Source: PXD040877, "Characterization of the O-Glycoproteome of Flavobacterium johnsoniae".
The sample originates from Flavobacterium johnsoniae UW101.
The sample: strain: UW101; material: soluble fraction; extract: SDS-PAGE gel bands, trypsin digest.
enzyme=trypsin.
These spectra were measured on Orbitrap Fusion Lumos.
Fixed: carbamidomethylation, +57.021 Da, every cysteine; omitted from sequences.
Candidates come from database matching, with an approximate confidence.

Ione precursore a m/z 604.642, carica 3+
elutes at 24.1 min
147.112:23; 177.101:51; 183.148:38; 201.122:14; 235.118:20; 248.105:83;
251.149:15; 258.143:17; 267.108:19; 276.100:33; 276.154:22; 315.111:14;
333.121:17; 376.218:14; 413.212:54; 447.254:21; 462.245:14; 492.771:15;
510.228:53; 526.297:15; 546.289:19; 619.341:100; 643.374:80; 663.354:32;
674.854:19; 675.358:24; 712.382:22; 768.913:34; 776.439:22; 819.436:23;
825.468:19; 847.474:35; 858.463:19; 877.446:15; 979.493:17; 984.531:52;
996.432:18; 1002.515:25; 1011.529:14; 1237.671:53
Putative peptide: [Carbamyl]-MTGLEPGVHAIHIHEK (moderate, 80%); alternatively none of these (very weak, 20%)
Fragment annotation:
- y1, 147.112
- y2, 276.154
- y3, 413.212
- y4, 526.297
- y5, 663.354
- y6, 776.439
- y7, 847.474
- y8, 984.531
- y8(2+), 492.771
- y11, 1237.671
- y11(2+), 619.341
- y14(2+), 768.913
- y15(2+), 819.436
- b2, 276.100
- b3, 333.121
- y2-18, 258.143
- y12-18(2+), 674.854
- b3-18, 315.111
- a2, 248.105
- int(IH), 251.149
- int(HE), 267.108
- int(PGVHA), 462.245
- y12-18(2+) iso1, 675.358